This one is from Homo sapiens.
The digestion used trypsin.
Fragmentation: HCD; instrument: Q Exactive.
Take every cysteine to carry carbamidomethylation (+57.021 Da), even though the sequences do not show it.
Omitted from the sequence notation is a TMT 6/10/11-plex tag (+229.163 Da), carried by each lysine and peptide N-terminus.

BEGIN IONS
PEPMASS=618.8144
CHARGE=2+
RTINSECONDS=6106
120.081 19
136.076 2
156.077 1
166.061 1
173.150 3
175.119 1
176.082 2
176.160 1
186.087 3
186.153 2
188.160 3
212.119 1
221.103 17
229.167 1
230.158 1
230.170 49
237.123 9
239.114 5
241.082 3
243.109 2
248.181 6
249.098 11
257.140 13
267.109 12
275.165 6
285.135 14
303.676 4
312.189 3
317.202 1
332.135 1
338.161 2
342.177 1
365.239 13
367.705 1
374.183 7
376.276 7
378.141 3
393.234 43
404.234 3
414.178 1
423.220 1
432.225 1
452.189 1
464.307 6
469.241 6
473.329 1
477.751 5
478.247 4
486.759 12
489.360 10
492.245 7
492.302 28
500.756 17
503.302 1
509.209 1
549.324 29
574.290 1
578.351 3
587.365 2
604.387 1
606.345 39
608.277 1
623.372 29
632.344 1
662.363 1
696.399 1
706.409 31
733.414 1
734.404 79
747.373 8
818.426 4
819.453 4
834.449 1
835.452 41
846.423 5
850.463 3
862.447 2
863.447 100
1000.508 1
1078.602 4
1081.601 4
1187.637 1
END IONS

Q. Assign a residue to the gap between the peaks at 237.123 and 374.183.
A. The observed gap, 137.060, agrees with the residue mass of histidine (H), 137.059.

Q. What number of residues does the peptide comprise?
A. The peptide is 9 residues long.

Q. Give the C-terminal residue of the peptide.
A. A, alanine.

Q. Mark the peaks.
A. {"237.123": "y2", "374.183": "y3", "393.234": "b1", "492.302": "b2", "549.324": "b3", "606.345": "b4", "734.404": "b5", "863.447": "b6", "1000.508": "b7", "500.756": "b7++", "574.290": "b8++", "243.109": "y4-H2O++", "846.423": "b6-NH3", "492.245": "b7-NH3++", "365.239": "a1", "464.307": "a2", "578.351": "a4", "706.409": "a5", "835.452": "a6", "186.087": "internal GQ", "239.114": "internal EH-CO", "249.098": "internal EH-H2O", "257.140": "internal HF-CO", "267.109": "internal EH", "285.135": "internal HF", "342.177": "internal VGGQ", "414.178": "internal EHF", "452.189": "internal GQEH", "120.081": "imm. F", "136.076": "imm. Y", "230.170": "whole tag"}

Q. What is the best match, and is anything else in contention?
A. YVGGQEHFA
How sure: 0.99